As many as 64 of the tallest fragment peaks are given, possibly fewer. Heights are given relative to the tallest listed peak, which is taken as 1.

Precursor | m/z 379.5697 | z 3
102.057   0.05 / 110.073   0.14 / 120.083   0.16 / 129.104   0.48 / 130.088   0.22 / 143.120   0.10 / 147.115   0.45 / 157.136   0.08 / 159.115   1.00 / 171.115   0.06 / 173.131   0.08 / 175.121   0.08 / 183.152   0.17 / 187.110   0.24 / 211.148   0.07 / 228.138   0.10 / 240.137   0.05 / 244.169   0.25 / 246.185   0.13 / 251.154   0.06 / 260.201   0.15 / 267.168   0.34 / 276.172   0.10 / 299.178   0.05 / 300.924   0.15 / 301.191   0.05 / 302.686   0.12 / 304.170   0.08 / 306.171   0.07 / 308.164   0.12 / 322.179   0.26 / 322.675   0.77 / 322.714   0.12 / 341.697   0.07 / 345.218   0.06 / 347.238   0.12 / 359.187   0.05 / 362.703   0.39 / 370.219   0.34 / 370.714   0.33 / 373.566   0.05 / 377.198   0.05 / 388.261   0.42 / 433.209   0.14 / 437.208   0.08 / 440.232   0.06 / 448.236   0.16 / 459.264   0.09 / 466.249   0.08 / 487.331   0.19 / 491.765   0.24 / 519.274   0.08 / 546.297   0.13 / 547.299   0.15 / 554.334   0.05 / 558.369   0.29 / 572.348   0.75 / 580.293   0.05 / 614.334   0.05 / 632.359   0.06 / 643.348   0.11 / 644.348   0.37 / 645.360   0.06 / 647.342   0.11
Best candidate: EKHAIAVGALK (firm)
Modified residues: none
Formula: C51H89N15O14
Calculated monoisotopic mass: 1135.6713 Da
Error: +14.0 ppm
Matched intensity: 28%
Protein: 1-propanol dehydrogenase PduQ (RAK27_04030, A0AAW9JT90)
Location: 343-353
Organism: Carnobacterium maltaromaticum
Observed mass: 1135.687 Da
Assignments:
102.057	a1
110.073	Imm-H
129.104	y1-H2O
130.088	y1-NH3
147.115	y1
228.138	int(AVG)
240.137	b2-H2O
244.169	y5 2+
260.201	y2
299.178	int(AVGA)
373.566	p-H2O 3+
377.198	b3-H2O
388.261	y4
448.236	b4-H2O
466.249	b4
487.331	y5
558.369	y6
632.359	b6-H2O

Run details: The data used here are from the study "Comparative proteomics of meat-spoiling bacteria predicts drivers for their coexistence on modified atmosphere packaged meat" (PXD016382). Sample details: material: bacterial cells; medium: meat simulation medium; time: exponential growth phase. The proteins underwent trypsin digestion. Recorded with HCD fragmentation (instrument: Q Exactive HF-X).